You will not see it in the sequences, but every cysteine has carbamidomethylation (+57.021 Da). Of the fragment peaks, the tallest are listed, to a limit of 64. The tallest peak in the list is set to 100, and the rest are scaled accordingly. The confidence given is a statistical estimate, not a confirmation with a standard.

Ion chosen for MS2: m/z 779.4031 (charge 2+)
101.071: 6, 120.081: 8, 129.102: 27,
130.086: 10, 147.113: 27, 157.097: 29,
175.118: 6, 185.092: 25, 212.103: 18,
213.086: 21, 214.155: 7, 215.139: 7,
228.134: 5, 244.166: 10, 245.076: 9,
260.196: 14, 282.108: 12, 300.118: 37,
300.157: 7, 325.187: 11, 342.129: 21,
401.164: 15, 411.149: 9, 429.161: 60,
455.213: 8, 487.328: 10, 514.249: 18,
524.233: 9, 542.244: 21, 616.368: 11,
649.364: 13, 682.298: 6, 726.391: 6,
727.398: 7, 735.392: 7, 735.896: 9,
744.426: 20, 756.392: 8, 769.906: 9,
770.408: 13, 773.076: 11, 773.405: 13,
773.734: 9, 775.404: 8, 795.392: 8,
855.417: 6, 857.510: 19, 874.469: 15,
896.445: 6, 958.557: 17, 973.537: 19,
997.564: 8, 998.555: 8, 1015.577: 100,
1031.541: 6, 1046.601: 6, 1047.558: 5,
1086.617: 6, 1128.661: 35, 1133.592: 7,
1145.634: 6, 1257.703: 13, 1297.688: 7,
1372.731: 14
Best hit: EMPNIVVSDVVMPK
Conf.: very likely, 90%
Modified residues: none
Elemental formula: C68H116N16O21S2
Mass error: -1.7 ppm
Intensity explained: 16%
Observed mass: 1556.792 Da
Residues the ladder does not order: E1-M2, P3-N4, S8-M12
Assigned peaks: 129.10 y1-H2O; 130.09 y1-NH3; 147.11 y1; 244.17 y2; 649.36 y12^2+; 770.41 precursor-H2O^2+; 775.40 y7; 874.47 y8; 973.54 y9; 1086.62 y10

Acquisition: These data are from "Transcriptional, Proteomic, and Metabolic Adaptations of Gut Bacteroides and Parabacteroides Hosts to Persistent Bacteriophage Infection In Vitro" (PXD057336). The proteins were cleaved with trypsin. Instrument: Orbitrap Exploris 480, HCD.